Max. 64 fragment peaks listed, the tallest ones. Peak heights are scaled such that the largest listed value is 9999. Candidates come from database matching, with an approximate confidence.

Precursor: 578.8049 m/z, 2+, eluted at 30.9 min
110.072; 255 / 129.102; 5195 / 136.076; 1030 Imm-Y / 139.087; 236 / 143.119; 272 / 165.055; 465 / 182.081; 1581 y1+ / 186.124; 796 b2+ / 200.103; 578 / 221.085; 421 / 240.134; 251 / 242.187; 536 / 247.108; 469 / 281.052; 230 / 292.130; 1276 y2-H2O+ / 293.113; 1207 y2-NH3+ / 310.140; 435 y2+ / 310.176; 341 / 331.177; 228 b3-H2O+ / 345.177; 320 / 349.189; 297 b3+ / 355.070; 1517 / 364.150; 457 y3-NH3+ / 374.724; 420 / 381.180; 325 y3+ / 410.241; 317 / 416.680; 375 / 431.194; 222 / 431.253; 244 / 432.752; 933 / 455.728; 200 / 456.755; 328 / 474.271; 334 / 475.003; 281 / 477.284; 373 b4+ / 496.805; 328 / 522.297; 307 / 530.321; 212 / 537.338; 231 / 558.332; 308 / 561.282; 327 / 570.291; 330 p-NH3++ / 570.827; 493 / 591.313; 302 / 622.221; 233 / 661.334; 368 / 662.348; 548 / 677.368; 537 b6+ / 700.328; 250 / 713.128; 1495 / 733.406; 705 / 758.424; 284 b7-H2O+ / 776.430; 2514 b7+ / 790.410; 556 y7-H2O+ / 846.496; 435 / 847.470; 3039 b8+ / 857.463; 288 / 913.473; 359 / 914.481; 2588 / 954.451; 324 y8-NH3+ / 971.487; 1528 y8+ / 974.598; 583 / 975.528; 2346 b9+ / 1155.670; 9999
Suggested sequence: GKYKEAVAQY, probability 0.99
Modifications: none; Explained intensity: 36%; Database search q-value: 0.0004; From protein: Superkiller complex protein 3 (SKIC3, Q6PGP7); Position in protein: 646-655; Order taken from the database: G1-K2, E5-A6

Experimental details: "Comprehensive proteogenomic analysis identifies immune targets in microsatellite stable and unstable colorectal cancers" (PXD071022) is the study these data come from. Biological source: Homo sapiens. Conditions of this sample: material: primary tumor tissue (colon); clinical group: colorectal adenocarcinoma; extract: HLA class I peptides (W6/32 immunoprecipitation). Sample preparation did not include digestion with a protease. MS instrument: Orbitrap Ascend.